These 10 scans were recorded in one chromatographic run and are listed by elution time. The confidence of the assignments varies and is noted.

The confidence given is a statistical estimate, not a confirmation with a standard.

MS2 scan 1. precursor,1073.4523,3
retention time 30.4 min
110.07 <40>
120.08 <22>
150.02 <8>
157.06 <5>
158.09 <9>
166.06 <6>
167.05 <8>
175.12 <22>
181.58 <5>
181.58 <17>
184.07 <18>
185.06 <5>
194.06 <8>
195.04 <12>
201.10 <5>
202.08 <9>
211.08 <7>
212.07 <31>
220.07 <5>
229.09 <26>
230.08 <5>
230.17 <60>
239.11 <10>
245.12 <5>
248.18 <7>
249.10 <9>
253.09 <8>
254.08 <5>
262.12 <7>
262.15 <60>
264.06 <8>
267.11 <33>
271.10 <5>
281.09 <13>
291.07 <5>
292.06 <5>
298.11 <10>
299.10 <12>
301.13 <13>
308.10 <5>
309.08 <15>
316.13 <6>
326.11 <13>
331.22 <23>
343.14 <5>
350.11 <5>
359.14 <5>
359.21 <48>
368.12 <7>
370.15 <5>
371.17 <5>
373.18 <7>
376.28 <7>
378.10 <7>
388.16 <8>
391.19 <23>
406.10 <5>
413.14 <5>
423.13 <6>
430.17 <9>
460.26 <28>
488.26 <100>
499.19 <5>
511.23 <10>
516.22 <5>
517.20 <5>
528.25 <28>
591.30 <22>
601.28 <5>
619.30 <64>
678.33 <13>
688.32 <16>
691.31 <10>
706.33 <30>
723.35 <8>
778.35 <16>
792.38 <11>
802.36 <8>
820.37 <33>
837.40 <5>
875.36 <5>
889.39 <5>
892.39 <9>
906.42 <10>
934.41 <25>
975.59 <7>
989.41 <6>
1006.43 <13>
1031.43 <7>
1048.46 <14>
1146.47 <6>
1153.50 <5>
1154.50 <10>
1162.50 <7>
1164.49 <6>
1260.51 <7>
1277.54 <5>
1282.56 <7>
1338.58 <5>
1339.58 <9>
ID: (+229.16)-EEMSNNNNNNNSSSNGGAFNNSYHESR at M+1, probability 0.85 or (+229.16)-EEMSNNNNNNNSSSN(+0.98)GGAFNNSYHESR, probability 0.05
A deamidated peptide is hard to tell from a heavier isotope of the unmodified one.
Assigned peaks (first sequence): 175.12 (y1), 262.15 (y2), 391.19 (y3), 528.25 (y4), 691.31 (y5), 778.35 (y6), 892.39 (y7), 1006.43 (y8), 1153.50 (y9), 1338.58 (y12), 359.21 (b1), 488.26 (b2), 619.30 (b3), 706.33 (b4), 820.37 (b5), 934.41 (b6), 1048.46 (b7), 1162.50 (b8), 158.09 (y1-17), 245.12 (y2-17), 373.18 (y3-18), 511.23 (y4-17), 875.36 (y7-17), 989.41 (y8-17), 601.28 (b3-18), 688.32 (b4-18), 802.36 (b5-18), 1031.43 (b7-17), 331.22 (a1), 460.26 (a2), 591.30 (a3), 678.33 (a4), 792.38 (a5), 906.42 (a6), 184.07 (int. SN-18), 201.10 (int. NN-28), 202.08 (int. SN), 229.09 (int. NN), 239.11 (int. HE-28), 249.10 (int. HE-18), 262.12 (int. FN), 267.11 (int. HE), 298.11 (int. SNN-18), 301.13 (int. YH), 316.13 (int. SNN), 343.14 (int. NNN), 370.15 (int. SYH-18), 388.16 (int. SYH), 430.17 (int. YHE), 517.20 (int. SYHE), 110.07 (imm(H)), 120.08 (imm(F)), 230.17 (tag ion), 1154.50 (y9 13C), 1339.58 (y12 13C)

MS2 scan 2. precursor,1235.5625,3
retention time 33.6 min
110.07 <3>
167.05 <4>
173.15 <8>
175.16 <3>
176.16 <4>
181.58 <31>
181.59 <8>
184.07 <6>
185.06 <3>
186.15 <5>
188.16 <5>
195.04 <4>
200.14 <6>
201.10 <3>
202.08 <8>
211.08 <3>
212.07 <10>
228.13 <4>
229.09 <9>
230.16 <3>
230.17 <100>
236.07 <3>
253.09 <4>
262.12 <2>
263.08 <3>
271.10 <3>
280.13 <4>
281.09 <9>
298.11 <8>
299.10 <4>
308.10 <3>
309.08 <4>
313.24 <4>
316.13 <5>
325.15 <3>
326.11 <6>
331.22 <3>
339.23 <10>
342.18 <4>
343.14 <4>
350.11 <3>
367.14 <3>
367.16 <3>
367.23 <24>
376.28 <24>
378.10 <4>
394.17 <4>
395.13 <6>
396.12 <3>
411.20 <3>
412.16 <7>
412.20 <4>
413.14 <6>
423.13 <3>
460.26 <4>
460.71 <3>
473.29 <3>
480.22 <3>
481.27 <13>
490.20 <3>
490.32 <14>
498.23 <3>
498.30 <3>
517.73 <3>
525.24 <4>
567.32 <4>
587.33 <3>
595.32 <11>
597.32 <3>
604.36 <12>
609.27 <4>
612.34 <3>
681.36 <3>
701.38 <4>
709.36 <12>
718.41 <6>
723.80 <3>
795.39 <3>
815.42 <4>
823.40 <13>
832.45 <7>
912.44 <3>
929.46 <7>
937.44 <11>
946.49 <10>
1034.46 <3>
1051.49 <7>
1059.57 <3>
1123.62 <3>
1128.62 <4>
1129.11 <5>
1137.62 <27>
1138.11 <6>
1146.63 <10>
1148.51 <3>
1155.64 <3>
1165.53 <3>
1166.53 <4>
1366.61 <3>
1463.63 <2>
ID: (+229.16)-HNNNNNNNSNNINSNNINS(+79.97)NNINNNNNK(+229.16) at M+1, probability 0.65 or (+229.16)-HNNNNNNNSNNINS(+79.97)NNINSNNINNNNNK(+229.16) at M+1, probability 0.30
These differ only in where the modification sits.
Assigned peaks (first sequence): 376.28 (y1), 490.32 (y2), 604.36 (y3), 718.41 (y4), 832.45 (y5), 946.49 (y6), 1059.57 (y7), 367.23 (b1), 481.27 (b2), 595.32 (b3), 709.36 (b4), 823.40 (b5), 412.20 (b5^2+), 937.44 (b6), 1051.49 (b7), 1165.53 (b8), 1366.61 (b10), 473.29 (y2-17), 587.33 (y3-17), 701.38 (y4-17), 815.42 (y5-17), 929.46 (y6-17), 460.71 (b6-17^2+), 1034.46 (b7-17), 517.73 (b7-17^2+), 1148.51 (b8-17), 1463.63 (b11-17), 339.23 (a1), 567.32 (a3), 681.36 (a4), 298.11 (int. NNS-18), 316.13 (int. NNS), 342.18 (int. NNI), 343.14 (int. NNN), 395.13 (int. INS(+79.97)), 110.07 (imm(H)), 230.17 (tag ion), 1166.53 (b8 13C)

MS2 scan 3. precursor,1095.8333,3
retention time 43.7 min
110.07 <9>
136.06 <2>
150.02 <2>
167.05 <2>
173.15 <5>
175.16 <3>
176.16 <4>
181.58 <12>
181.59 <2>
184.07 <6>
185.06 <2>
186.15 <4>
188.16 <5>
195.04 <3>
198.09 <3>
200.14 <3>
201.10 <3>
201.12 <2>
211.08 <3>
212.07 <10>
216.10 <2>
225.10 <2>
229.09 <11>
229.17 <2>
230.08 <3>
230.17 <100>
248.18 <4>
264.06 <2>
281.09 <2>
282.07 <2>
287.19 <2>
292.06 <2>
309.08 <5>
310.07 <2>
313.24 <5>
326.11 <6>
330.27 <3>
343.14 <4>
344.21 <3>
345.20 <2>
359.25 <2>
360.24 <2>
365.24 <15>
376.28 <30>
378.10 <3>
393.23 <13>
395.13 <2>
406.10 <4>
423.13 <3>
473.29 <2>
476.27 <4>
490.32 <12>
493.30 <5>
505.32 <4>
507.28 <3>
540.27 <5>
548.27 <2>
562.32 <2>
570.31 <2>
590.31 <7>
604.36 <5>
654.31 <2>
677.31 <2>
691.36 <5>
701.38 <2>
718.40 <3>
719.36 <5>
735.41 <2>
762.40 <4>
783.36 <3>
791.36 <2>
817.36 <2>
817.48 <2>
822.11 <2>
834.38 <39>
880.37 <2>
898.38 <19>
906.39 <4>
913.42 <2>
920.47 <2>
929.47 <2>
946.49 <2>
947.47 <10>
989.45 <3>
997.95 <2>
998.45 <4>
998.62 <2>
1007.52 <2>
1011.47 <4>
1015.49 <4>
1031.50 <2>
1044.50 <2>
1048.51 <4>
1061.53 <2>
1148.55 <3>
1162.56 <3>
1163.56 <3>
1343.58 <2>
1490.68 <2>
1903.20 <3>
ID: (+229.16)-YM(+15.99)NEDITNNNNNINNNSN(+0.98)NNNNNK(+229.16), probability 0.45 or (+229.16)-YM(+15.99)NEDITNNNNNINNNSNNN(+0.98)NNNK(+229.16), probability 0.35 or (+229.16)-YM(+15.99)NEDITNNNNNINNNSNN(+0.98)NNNNK(+229.16), probability 0.15
These differ only in where the modification sits.
Assigned peaks (first sequence): 376.28 (y1), 490.32 (y2), 604.36 (y3), 718.40 (y4), 946.49 (y6), 1061.53 (y7), 1148.55 (y8), 1490.68 (y11), 393.23 (b1), 540.27 (b2), 654.31 (b3), 783.36 (b4), 898.38 (b5), 1011.47 (b6), 359.25 (y1-17), 473.29 (y2-17), 701.38 (y4-17), 929.47 (y6-17), 1044.50 (y7-17), 476.27 (b2-64), 590.31 (b3-64), 719.36 (b4-64), 834.38 (b5-64), 880.37 (b5-18), 947.47 (b6-64), 1048.51 (b7-64), 1162.56 (b8-64), 365.24 (a1), 343.14 (int. NNN), 230.17 (tag ion), 1163.56 (b8-64 13C)

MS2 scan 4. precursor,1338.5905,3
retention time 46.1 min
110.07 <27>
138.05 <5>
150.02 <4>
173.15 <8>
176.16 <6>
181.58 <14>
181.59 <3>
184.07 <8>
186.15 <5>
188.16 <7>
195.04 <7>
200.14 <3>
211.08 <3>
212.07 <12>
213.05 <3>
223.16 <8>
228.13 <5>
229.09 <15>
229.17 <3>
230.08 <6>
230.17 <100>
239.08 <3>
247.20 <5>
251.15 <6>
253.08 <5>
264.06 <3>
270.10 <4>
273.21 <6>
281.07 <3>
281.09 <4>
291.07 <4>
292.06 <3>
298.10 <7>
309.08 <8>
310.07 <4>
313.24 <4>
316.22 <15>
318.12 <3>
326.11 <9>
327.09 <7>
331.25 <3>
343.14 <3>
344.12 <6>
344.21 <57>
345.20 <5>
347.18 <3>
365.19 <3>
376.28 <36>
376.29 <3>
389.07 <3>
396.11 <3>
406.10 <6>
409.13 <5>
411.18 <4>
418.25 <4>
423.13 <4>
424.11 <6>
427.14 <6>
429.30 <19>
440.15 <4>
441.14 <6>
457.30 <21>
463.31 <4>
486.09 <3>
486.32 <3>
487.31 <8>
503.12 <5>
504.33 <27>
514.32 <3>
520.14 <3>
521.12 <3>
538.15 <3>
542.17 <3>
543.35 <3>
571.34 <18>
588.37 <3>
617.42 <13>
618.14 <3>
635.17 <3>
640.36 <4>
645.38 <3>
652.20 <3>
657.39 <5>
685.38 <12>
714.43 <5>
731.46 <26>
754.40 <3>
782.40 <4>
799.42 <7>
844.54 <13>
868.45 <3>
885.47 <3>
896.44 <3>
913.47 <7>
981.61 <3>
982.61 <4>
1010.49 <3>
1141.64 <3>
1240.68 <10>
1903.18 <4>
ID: (+229.16)-NINNNNNNDN(+0.98)NNNNDNNNNNNDEC(+57.02)HINIQK(+229.16) at M+2, probability 0.10 or (+229.16)-NINNNNNNDNNNNNDN(+0.98)NNNNNDEC(+57.02)HINIQK(+229.16) at M+2, probability 0.10 or (+229.16)-NINNNNNNDNNNNN(+0.98)DNNNNNNDEC(+57.02)HINIQK(+229.16) at M+2, probability 0.10 or (+229.16)-NINNNNNNDNNNN(+0.98)NDNNNNNNDEC(+57.02)HINIQK(+229.16) at M+2, probability 0.05
Assigned peaks (first sequence): 376.28 (y1), 504.33 (y2), 617.42 (y3), 731.46 (y4), 844.54 (y5), 981.61 (y6), 1141.64 (y7), 344.21 (b1), 457.30 (b2), 571.34 (b3), 685.38 (b4), 799.42 (b5), 913.47 (b6), 486.32 (y2-18), 487.31 (y2-17), 714.43 (y4-17), 782.40 (b5-17), 896.44 (b6-17), 1010.49 (b7-17), 316.22 (a1), 429.30 (a2), 543.35 (a3), 657.39 (a4), 885.47 (a6), 200.14 (int. IN-28), 223.16 (int. HI-28), 228.13 (int. IN), 229.09 (int. NN), 230.08 (int. ND), 251.15 (int. HI), 270.10 (int. C(+57.02)H-28), 298.10 (int. C(+57.02)H), 343.14 (int. NNN), 344.12 (int. NND), 365.19 (int. HIN), 409.13 (int. EC(+57.02)H-18), 411.18 (int. C(+57.02)HI), 427.14 (int. EC(+57.02)H), 542.17 (int. DEC(+57.02)H), 110.07 (imm(H)), 230.17 (tag ion), 982.61 (y6 13C)

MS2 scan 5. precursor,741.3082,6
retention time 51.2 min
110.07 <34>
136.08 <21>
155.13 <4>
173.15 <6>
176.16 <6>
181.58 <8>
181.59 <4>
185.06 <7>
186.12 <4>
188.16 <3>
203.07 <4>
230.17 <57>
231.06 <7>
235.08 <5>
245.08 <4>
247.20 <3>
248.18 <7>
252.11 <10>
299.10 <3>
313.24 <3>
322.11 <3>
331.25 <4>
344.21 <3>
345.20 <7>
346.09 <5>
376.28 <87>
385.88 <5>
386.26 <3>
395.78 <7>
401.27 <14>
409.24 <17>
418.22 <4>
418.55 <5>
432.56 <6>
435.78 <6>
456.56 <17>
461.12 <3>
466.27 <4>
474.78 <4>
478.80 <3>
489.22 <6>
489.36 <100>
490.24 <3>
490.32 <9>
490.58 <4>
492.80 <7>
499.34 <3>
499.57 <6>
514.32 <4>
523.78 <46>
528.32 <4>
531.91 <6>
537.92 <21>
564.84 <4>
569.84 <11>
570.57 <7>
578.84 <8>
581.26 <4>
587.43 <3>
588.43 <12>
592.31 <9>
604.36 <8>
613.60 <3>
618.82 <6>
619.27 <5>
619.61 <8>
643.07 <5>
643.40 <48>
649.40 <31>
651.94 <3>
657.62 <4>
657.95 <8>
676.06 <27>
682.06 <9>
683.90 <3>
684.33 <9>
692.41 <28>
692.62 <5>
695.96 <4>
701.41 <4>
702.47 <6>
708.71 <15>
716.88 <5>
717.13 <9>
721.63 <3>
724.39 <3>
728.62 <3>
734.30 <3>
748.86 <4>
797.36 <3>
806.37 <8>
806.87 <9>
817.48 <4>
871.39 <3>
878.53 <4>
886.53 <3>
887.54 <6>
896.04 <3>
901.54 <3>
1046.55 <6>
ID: (+229.16)-DK(+229.16)DNDHS(+79.97)DEDEDDDDDDDDNHNHYNSNNVIK(+229.16) at M+2, probability 0.90
Assigned peaks: 376.28 (y1), 489.36 (y2), 588.43 (y3), 702.47 (y4), 345.20 (b1), 817.48 (b3), 409.24 (b3^2+), 466.27 (b4^2+), 1046.55 (b5), 523.78 (b5^2+), 592.31 (b6^2+), 489.22 (b8^3+), 570.57 (b10^3+), 728.62 (b14^3+), 684.33 (b8-98^2+), 748.86 (b9-98^2+), 806.37 (b10-98^2+), 346.09 (int. DDD), 461.12 (int. DDDD), 110.07 (imm(H)), 136.08 (imm(Y)), 230.17 (tag ion), 806.87 (b10-98^2+ 13C)

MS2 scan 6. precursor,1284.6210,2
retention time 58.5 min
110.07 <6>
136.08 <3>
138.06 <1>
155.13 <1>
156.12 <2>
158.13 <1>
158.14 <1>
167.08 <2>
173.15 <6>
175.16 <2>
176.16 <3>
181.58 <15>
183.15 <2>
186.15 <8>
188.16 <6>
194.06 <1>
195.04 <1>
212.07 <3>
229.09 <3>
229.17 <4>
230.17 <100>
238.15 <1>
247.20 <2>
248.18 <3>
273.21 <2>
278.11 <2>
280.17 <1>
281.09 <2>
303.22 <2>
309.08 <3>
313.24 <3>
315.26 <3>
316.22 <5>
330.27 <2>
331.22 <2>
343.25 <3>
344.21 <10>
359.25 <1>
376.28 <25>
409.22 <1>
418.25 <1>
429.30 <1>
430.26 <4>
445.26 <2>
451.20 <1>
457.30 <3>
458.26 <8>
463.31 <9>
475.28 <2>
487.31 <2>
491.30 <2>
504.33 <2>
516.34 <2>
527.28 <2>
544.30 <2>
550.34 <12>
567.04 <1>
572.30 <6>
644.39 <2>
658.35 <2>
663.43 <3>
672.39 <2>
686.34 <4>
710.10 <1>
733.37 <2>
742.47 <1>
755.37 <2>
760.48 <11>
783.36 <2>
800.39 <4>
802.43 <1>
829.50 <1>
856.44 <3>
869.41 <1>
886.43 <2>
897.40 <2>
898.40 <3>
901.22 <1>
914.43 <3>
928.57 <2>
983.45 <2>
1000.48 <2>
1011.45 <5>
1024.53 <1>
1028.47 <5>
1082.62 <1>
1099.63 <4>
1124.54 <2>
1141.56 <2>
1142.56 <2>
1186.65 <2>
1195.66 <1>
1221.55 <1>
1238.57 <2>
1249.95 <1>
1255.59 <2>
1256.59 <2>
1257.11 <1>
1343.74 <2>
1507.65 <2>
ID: (+229.16)-NNNNNNNINN(+0.98)GNVS(+79.97)PLSSK(+229.16) at M+1, probability 0.65 or (+229.16)-NNNNNNNINNGNVS(+79.97)PLSSK(+229.16) at M+2, probability 0.15 or (+229.16)-NNNNNNNIN(+0.98)NGNVS(+79.97)PLSSK(+229.16) at M+1, probability 0.10
A deamidated peptide is hard to tell from a heavier isotope of the unmodified one.
Assigned peaks (first sequence): 376.28 (y1), 463.31 (y2), 550.34 (y3), 663.43 (y4), 760.48 (y5), 344.21 (b1), 458.26 (b2), 572.30 (b3), 686.34 (b4), 800.39 (b5), 914.43 (b6), 1028.47 (b7), 1141.56 (b8), 1255.59 (b9), 359.25 (y1-17), 742.47 (y5-18), 829.50 (y6-98), 928.57 (y7-98), 1099.63 (y9-98), 783.36 (b5-17), 897.40 (b6-17), 1011.45 (b7-17), 1238.57 (b9-17), 316.22 (a1), 430.26 (a2), 544.30 (a3), 658.35 (a4), 886.43 (a6), 1000.48 (a7), 230.17 (tag ion), 898.40 (b6-17 13C), 1142.56 (b8 13C), 1256.59 (b9 13C)

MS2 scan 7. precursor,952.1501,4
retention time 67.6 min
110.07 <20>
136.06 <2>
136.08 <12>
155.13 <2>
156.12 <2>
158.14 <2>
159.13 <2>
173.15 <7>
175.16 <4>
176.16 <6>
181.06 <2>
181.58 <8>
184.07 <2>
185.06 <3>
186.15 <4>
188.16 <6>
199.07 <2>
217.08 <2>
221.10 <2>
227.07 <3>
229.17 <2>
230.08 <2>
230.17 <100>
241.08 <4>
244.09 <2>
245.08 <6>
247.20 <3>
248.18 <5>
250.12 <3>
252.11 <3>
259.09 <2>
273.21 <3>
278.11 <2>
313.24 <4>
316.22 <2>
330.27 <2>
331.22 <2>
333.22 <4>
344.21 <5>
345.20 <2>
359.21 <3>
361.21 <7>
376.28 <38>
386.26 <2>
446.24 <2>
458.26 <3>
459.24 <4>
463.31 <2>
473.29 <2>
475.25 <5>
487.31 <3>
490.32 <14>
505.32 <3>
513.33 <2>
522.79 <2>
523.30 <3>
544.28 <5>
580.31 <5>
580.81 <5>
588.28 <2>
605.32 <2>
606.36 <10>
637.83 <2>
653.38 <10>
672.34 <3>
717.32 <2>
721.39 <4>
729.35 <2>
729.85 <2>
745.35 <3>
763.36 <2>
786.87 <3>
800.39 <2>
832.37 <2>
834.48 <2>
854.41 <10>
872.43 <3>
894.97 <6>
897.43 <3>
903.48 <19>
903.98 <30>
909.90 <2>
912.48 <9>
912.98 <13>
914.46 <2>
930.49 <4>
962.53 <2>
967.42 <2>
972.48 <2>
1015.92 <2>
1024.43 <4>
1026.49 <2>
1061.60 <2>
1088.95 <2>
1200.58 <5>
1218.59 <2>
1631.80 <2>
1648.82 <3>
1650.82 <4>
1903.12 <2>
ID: (+229.16)-NNK(+229.16)NDDNS(+79.97)DDEDDDEEEDEVNYYNK(+229.16) at M+1, probability 0.85 or (+229.16)-NNK(+229.16)NDDN(+0.98)S(+79.97)DDEDDDEEEDEVNYYNK(+229.16), probability 0.05
A deamidated peptide is hard to tell from a heavier isotope of the unmodified one.
Assigned peaks (first sequence): 376.28 (y1), 490.32 (y2), 653.38 (y3), 930.49 (y5), 344.21 (b1), 458.26 (b2), 522.79 (b5^2+), 580.31 (b6^2+), 473.29 (y2-17), 729.35 (b9-98^2+), 786.87 (b10-98^2+), 316.22 (a1), 136.08 (imm(Y)), 230.17 (tag ion), 523.30 (b5^2+ 13C), 580.81 (b6^2+ 13C), 729.85 (b9-98^2+ 13C)

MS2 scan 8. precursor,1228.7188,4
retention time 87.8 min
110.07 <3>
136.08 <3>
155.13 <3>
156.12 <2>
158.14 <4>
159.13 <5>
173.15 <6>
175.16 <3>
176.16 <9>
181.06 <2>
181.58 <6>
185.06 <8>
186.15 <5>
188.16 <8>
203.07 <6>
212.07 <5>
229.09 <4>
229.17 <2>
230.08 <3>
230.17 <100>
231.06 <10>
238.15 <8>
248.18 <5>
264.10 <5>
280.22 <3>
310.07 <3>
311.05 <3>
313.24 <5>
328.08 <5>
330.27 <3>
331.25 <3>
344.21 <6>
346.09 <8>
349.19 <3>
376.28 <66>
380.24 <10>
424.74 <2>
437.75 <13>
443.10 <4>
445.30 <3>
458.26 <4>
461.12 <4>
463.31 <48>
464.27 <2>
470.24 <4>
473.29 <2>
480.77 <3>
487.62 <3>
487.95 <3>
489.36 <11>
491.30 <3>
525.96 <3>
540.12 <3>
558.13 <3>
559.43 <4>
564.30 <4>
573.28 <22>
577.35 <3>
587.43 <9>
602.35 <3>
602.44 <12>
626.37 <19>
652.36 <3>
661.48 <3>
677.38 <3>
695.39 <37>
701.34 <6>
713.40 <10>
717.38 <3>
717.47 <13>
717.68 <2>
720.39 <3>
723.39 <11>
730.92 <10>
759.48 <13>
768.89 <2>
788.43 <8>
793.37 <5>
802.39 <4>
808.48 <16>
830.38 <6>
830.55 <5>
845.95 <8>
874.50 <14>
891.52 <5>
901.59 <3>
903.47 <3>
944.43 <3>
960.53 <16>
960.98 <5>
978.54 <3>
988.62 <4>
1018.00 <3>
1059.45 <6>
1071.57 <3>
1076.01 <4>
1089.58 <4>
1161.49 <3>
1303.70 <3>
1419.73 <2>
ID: (+229.16)-K(+229.16)GDDNK(+229.16)DDDNDDDDDDDDNDDDDDDES(+79.97)T(+79.97)IS(+79.97)YSK(+229.16), probability 0.75
Assigned peaks: 376.28 (y1), 463.31 (y2), 626.37 (y3), 793.37 (y4), 587.43 (b1), 759.48 (b3), 380.24 (b3^2+), 874.50 (b4), 437.75 (b4^2+), 730.92 (b7^2+), 487.62 (b7^3+), 788.43 (b8^2+), 525.96 (b8^3+), 845.95 (b9^2+), 564.30 (b9^3+), 1018.00 (b12^2+), 445.30 (y2-18), 695.39 (y4-98), 808.48 (y5-98), 559.43 (a1), 346.09 (int. DDD), 461.12 (int. DDDD), 136.08 (imm(Y)), 230.17 (tag ion), 487.95 (b7^3+ 13C)

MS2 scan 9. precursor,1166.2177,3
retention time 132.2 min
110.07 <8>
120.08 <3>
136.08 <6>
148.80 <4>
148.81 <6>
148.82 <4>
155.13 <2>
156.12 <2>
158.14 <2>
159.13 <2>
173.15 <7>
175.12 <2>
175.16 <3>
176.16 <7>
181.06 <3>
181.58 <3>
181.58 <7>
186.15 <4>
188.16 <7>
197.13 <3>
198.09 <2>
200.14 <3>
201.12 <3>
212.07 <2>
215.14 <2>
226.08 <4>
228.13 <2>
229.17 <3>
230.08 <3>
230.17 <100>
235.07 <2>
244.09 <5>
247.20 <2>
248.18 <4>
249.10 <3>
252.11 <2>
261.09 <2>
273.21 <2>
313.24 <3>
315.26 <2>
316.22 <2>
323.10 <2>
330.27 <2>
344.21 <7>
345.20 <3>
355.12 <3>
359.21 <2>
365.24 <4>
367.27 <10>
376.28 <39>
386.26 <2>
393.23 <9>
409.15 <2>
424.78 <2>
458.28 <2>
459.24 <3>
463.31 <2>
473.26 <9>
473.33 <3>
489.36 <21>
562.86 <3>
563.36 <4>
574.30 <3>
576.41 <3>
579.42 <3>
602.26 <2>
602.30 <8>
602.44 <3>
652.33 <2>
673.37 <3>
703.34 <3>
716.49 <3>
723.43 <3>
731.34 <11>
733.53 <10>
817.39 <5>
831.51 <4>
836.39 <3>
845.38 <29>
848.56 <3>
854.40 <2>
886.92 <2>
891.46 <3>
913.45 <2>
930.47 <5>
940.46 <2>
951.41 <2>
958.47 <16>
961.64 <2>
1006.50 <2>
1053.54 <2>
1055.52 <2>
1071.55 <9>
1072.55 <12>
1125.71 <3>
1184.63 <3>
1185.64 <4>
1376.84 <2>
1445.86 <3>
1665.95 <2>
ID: (+229.16)-NEEENILLQNNS(+79.97)MSS(+79.97)S(+79.97)IYIDK(+229.16)K(+229.16), probability 0.25 or (+229.16)-NEEENILLQNNS(+79.97)MS(+79.97)S(+79.97)SIYIDK(+229.16)K(+229.16), probability 0.20 or (+229.16)-NEEENILLQNNS(+79.97)MS(+79.97)SS(+79.97)IYIDK(+229.16)K(+229.16), probability 0.20 or (+229.16)-NEEENILLQNNSMS(+79.97)S(+79.97)S(+79.97)IYIDK(+229.16)K(+229.16), probability 0.15
These differ only in where the modification sits.
Assigned peaks (first sequence): 376.28 (y1), 733.53 (y2), 367.27 (y2^2+), 848.56 (y3), 424.78 (y3^2+), 961.64 (y4), 562.86 (y5^2+), 344.21 (b1), 473.26 (b2), 602.30 (b3), 731.34 (b4), 845.38 (b5), 958.47 (b6), 1071.55 (b7), 1184.63 (b8), 886.92 (y10-17^2+), 940.46 (b6-18), 1053.54 (b7-18), 316.22 (a1), 574.30 (a3), 703.34 (a4), 817.39 (a5), 930.47 (a6), 136.08 (imm(Y)), 230.17 (tag ion), 563.36 (y5^2+ 13C), 1185.64 (b8 13C)

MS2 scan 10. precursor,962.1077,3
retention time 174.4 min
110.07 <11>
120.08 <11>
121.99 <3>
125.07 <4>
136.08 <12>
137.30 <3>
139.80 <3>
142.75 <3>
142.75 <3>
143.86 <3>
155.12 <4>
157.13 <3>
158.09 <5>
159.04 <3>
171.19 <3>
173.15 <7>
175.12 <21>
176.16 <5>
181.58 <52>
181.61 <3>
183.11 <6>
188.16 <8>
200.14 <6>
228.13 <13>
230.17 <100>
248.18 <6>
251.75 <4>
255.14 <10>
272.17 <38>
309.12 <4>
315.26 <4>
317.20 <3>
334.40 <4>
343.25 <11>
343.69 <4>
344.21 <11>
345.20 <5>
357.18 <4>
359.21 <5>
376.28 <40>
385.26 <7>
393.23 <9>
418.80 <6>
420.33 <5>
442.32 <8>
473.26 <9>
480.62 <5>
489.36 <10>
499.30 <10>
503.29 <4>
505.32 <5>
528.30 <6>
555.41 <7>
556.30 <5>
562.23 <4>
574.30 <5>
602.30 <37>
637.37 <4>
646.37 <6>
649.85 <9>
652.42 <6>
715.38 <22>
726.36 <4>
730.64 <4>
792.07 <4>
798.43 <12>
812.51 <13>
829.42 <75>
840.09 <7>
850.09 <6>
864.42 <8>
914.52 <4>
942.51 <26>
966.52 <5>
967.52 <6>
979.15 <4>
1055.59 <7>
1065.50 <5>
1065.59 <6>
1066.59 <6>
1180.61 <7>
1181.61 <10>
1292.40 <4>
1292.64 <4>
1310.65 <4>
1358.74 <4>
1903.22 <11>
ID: (+229.16)-NEEINILNLQDVS(+79.97)VS(+79.97)T(+79.97)FNIPR, probability 0.85
Assigned peaks: 175.12 (y1), 272.17 (y2), 385.26 (y3), 499.30 (y4), 646.37 (y5), 344.21 (b1), 473.26 (b2), 602.30 (b3), 715.38 (b4), 829.42 (b5), 942.51 (b6), 1055.59 (b7), 158.09 (y1-17), 255.14 (y2-17), 574.30 (a3), 914.52 (a6), 357.18 (int. EIN), 120.08 (imm(F)), 230.17 (tag ion)

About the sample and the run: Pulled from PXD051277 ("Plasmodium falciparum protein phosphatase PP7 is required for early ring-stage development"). Sample species: Plasmodium falciparum 3D7. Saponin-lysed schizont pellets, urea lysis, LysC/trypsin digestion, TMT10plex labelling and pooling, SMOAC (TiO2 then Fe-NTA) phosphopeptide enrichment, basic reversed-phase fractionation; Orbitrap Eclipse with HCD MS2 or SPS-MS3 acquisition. Conditions of this sample: strain: 3D7 DiCre PP7-HA:loxP; material: schizonts (saponin-lysed parasite pellet); medium: RPMI 1640 with Albumax II in human erythrocytes; extract: SMOAC phosphopeptide enrichment, basic reversed-phase fractionation; tmt channels: vehicle (DMSO) vs rapamycin-induced PP7 disruption, 5 each; fraction: fraction 4. The proteins were cleaved with trypsin. Acquisition details: instrument Orbitrap Eclipse, fragmentation HCD.